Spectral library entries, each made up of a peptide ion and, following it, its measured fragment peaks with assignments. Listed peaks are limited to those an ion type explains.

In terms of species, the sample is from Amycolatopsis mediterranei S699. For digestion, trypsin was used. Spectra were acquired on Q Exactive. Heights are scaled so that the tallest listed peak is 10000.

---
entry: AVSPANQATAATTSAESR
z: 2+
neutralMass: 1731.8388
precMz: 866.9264
mz_array: [141.102, 143.117, 157.097, 169.097, 171.113, 175.118, 185.091, 243.107, 256.129, 258.144, 262.150, 283.139, 314.142, 355.198, 370.171, 391.193, 411.199, 462.229, 482.232, 523.249, 540.273, 549.263, 583.281, 650.312, 654.311, 668.326, 729.348, 729.854, 738.356, 751.356, 773.364, 781.877, 805.376, 822.395, 893.432, 994.479, 1065.516, 1176.540, 1193.566, 1290.583, 1307.613, 1378.638, 1475.707, 1562.734]
intensity_array: [303, 1170, 297, 1084, 1803, 394, 364, 1018, 968, 1355, 1807, 2910, 299, 296, 1150, 372, 1787, 487, 1388, 836, 400, 1504, 337, 2118, 479, 330, 1276, 1681, 5640, 3987, 1151, 2179, 356, 5576, 6338, 10000, 8521, 399, 3696, 354, 2502, 1118, 1683, 306]
annotation: ["internal PA-CO", "a2", "internal SP-CO", "internal PA", "b2", "y1", "internal SP", "internal NQ", "internal SPA", "b3", "y2", "internal PAN", "internal ANQ", "b4", "internal SPAN", "y3", "internal PANQ", "y4", "internal PANQA", "b6-NH3", "b6", "y5", "internal PANQAT", "y6", "y13++", "b7", "y15-H2O++", "y15-H2O++ isotope", "y15++", "y7", "y16-NH3++", "y16++", "y8-NH3", "y8", "y9", "y10", "y11", "y12-NH3", "y12", "y13-NH3", "y13", "y14", "y15", "y16"]
Reliability: 99%

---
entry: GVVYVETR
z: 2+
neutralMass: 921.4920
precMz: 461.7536
mz_array: [72.081, 74.060, 84.045, 112.087, 129.102, 136.076, 157.097, 158.092, 171.149, 175.119, 199.144, 235.143, 256.165, 259.139, 263.138, 276.166, 387.199, 405.207, 504.277, 667.340, 766.407]
intensity_array: [10000, 350, 163, 114, 5327, 1918, 2844, 499, 433, 1824, 123, 2186, 1346, 341, 1104, 2620, 140, 1406, 4424, 7202, 2864]
annotation: ["V immonium", "T immonium", "E-H2O immonium", "R-NH3 immonium", "a2", "Y immonium", "b2", "y1-NH3", "internal VV-CO", "y1", "internal VV", "internal VY-CO", "b3", "y2-NH3", "internal VY", "y2", "y3-H2O", "y3", "y4", "y5", "y6"]
Reliability: 99%

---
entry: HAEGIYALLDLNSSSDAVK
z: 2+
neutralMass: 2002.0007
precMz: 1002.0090
mz_array: [147.112, 181.108, 209.103, 317.215, 320.135, 338.144, 395.167, 480.256, 508.249, 643.319, 671.309, 693.333, 742.341, 807.381, 855.429, 920.464, 968.508, 992.990, 1035.480, 1083.539, 1148.580, 1196.638, 1261.652, 1332.686, 1495.742, 1496.749]
intensity_array: [913, 3080, 10000, 876, 2807, 833, 869, 3705, 4781, 698, 3174, 1153, 2636, 980, 3327, 853, 976, 1200, 2677, 1021, 2574, 825, 2458, 2431, 3544, 4054]
annotation: ["y1", "a2", "b2", "y3", "b3-H2O", "b3", "b4", "a5", "b5", "a6", "b6", "y7", "b7", "y8", "b8", "y9", "b9", "p-H2O++", "y10", "b10", "y11", "b11", "y12", "y13", "y14", "y14 isotope"]
Reliability: 99%